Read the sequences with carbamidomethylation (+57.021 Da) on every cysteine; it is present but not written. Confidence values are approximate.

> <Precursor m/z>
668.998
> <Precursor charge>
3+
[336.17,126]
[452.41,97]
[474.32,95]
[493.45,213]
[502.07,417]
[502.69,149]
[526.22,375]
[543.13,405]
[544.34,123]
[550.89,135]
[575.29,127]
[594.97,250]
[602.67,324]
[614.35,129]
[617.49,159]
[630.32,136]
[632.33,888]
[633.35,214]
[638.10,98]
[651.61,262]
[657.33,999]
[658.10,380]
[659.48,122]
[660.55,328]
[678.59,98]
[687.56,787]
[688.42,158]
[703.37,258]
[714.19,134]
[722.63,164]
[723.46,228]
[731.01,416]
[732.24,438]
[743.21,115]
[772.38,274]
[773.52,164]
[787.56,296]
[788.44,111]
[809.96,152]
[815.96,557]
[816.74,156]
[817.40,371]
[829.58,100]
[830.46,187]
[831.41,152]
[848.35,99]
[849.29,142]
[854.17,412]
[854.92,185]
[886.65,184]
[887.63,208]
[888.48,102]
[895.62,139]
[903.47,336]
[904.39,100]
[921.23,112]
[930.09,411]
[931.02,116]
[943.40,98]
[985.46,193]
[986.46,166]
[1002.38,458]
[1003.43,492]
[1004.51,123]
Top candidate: LTDNVTQMVWNAGTQQAK (99%)
Mods: none
Calculated mass: 2003.9735 Da
Intensity explained: 45%
Observed mass: 2003.972 Da
Peak assignments: 474.32 is y4; 502.07 is b9++ or y9++; 526.22 is b5-NH3; 575.29 is y5; 594.97 is b10++; 614.35 is y6-H2O; 617.49 is y11++; 632.33 is y6; 633.35 is y6 iso1; 687.56 is b12++; 703.37 is y7; 732.24 is y13++; 772.38 is b7; 773.52 is b7 iso1; 817.40 is y8; 830.46 is b15++; 903.47 is b8; 904.39 is b8 iso1; 930.09 is b17++; 985.46 is y9-H2O or b9-NH3; 1002.38 is b9; 1003.43 is y9; 1004.51 is y9 iso1

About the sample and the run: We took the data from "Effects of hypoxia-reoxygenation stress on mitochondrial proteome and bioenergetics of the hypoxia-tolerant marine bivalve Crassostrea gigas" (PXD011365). Origin (species): Magallana gigas. Recorded for this sample: material: gill mitochondria; extract: phosphoprotein-enriched mitochondrial proteins. The peptides result from digestion with trypsin. MS2 resolution: low (0.5 m/z tolerance).